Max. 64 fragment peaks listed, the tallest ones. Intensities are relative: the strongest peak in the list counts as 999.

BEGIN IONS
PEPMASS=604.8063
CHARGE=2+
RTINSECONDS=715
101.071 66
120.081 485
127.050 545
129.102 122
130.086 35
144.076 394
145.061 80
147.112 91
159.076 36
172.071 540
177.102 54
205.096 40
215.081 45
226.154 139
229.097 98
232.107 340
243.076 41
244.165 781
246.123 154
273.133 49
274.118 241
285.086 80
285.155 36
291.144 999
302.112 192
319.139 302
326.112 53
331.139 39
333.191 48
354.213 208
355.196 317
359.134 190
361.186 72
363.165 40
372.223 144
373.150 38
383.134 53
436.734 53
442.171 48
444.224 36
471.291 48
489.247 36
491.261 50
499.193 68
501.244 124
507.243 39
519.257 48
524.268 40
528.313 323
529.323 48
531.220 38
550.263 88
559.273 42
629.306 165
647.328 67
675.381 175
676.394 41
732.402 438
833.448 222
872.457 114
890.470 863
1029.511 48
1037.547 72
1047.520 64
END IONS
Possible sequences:
* [Carbamidomethyl]-NFGTGFGVQPK (80%)
* another sequence or form (20%)
Explained peaks: 101.071: Imm-Q, 120.081: Imm-F, 129.102: y1-H2O, 130.086: y1-NH3, 144.076: a1, 147.112: y1, 159.076: internal GT, 172.071: b1, 177.102: internal FG-CO, 205.096: internal FG, 226.154: y2-H2O, 244.165: y2, 285.155: internal GVQ, 291.144: a2, 302.112: b2-NH3, 319.139: b2, 354.213: y3-H2O, 355.196: y3-NH3, 359.134: b3-NH3, 361.186: internal GFGV, 363.165: internal FGTG, 372.223: y3, 436.734: y9-H2O++, 471.291: y4, 528.313: y5, 675.381: y6, 732.402: y7, 833.448: y8, 872.457: y9-H2O, 890.470: y9, 1037.547: y10

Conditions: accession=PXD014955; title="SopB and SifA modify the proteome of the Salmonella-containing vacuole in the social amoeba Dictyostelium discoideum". The study's record names Dictyostelium discoideum and Salmonella enterica subsp. enterica serovar Typhimurium str. 14028S. Sample conditions: fraction: gel slice 7. Digested with trypsin. Spectra were acquired by HCD fragmentation; the instrument was Q Exactive.